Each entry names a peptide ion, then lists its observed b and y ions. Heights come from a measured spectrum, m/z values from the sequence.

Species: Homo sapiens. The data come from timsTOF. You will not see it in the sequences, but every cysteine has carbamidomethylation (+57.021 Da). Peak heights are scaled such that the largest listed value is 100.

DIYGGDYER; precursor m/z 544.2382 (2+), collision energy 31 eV
304.162[50] = y2+,
467.225[54] = y3+,
582.252[62] = y4+,
639.273[51] = y5+,
696.295[100] = y6+,
859.358[73] = y7+

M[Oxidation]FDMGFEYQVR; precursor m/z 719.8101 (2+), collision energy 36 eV
402.246[100] = y3+,
410.138[79] = b3+,
565.309[24] = y4+,
694.352[83] = y5+,
841.420[66] = y6+,
874.311[78] = b7+,
898.442[53] = y7+,
1029.482[15] = y8+,
1037.374[58] = b8+,
1144.509[28] = y9+

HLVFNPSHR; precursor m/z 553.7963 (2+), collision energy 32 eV
251.150[41] = b2+,
312.178[29] = y2+,
350.219[100] = b3+,
496.263[37] = y4+,
497.287[25] = b4+,
610.306[59] = y5+,
611.330[39] = b5+,
708.383[13] = b6+,
757.374[48] = y6+,
856.442[82] = y7+,
969.526[43] = y8+

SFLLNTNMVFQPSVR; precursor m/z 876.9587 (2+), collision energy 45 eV
458.272[14] = y4+,
461.276[100] = b4+,
586.331[84] = y5+,
733.399[47] = y6+,
1077.551[64] = y9+

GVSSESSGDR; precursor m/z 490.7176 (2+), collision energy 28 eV
434.199[70] = y4+,
521.231[100] = y5+,
650.274[50] = y6+,
737.306[29] = y7+,
824.338[16] = y8+

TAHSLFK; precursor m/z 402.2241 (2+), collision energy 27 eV
294.181[56] = y2+,
310.151[42] = b3+,
397.183[100] = b4+,
407.265[20] = y3+,
494.297[92] = y4+,
510.267[17] = b5+,
631.356[54] = y5+,
657.336[27] = b6+,
702.393[27] = y6+

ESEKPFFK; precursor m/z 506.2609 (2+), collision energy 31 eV
294.181[63] = y2+,
441.250[54] = y3+,
538.302[100] = y4+,
666.397[19] = y5+,
795.440[41] = y6+,
865.409[49] = b7+,
882.472[33] = y7+

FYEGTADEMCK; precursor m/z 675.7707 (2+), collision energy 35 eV
311.139[29] = b2+,
438.184[5] = y3+,
440.182[32] = b3+,
497.203[50] = b4+,
567.227[26] = y4+,
669.288[49] = b6+,
682.253[5] = y5+,
753.291[5] = y6+,
784.315[35] = b7+,
854.338[48] = y7+,
911.360[100] = y8+,
913.357[34] = b8+,
1040.402[44] = y9+,
1203.466[17] = y10+

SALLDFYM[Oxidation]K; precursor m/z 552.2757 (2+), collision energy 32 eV
294.148[69] = y2+,
457.212[73] = y3+,
604.280[59] = y4+,
719.307[100] = y5+,
832.391[36] = y6+,
945.475[24] = y7+,
1016.512[8] = y8+

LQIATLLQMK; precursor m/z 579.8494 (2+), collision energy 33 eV
242.150[50] = b2+,
278.153[75] = y2+,
355.234[100] = b3+,
406.212[38] = y3+,
519.296[76] = y4+,
527.319[37] = b5+,
632.380[85] = y5+,
640.403[33] = b6+,
733.428[59] = y6+,
753.487[33] = b7+,
804.465[47] = y7+,
917.549[30] = y8+

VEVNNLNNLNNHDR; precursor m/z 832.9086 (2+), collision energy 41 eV
290.146[44] = y2+,
328.187[43] = b3+,
427.205[100] = y3+,
442.230[33] = b4+,
541.248[52] = y4+,
556.273[60] = b5+,
655.291[49] = y5+,
669.357[36] = b6+,
768.375[40] = y6+,
783.400[35] = b7+,
882.418[66] = y7+,
897.442[42] = b8+,
996.461[29] = y8+,
1109.545[28] = y9+,
1223.588[32] = y10+,
1337.630[15] = y11+,
1436.699[31] = y12+

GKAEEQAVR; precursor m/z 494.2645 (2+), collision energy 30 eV
345.224[70] = y3+,
473.283[42] = y4+,
602.326[100] = y5+,
714.342[82] = b7+,
731.368[40] = y6+,
802.405[60] = y7+

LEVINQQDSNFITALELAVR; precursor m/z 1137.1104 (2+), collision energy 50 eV
342.202[100] = b3+,
345.224[64] = y3+,
458.309[15] = y4+,
587.351[70] = y5+,
700.435[43] = y6+,
771.472[70] = y7+,
872.520[50] = y8+,
985.604[47] = y9+,
1246.715[21] = y11+,
1288.617[41] = b11+,
1448.774[8] = y13+